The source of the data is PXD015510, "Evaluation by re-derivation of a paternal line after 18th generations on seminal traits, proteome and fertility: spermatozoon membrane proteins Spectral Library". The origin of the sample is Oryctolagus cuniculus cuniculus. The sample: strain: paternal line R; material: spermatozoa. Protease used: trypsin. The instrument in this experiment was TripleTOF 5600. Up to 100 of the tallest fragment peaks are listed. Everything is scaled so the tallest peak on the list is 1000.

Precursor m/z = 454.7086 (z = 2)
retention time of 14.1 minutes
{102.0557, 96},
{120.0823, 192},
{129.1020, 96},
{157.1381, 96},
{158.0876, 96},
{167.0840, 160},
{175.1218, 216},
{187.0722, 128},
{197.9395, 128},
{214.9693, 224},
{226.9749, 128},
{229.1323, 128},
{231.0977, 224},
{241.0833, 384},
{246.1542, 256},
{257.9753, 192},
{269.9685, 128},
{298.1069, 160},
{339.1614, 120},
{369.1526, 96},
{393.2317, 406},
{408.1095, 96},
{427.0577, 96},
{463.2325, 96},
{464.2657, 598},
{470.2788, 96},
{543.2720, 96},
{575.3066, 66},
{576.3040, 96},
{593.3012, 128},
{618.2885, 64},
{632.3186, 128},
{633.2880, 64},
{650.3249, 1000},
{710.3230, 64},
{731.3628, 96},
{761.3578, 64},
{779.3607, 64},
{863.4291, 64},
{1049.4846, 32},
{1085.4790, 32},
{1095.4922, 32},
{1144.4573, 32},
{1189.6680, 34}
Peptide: EEGEAFAR [firm, 99%]
Modifications: none
Chemical formula: C38H57N11O15
Precursor mass error: -1.0 ppm
Share of listed intensity explained: 62%
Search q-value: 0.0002
Stretches of unproven order: none
Interpreted peaks: 650.3249: y6 | 464.2657: y4 | 393.2317: y3 | 241.0833: b2-H2O | 246.1542: y2 | 231.0977: a2 | 175.1218: y1 | 120.0823: imm. F | 298.1069: b3-H2O | 187.0722: internal-EG | 229.1323: y2-NH3 | 593.3012: y5 | 632.3186: y6-H2O | 102.0557: a1 | 633.2880: y6-NH3 | 761.3578: y7-H2O | 779.3607: y7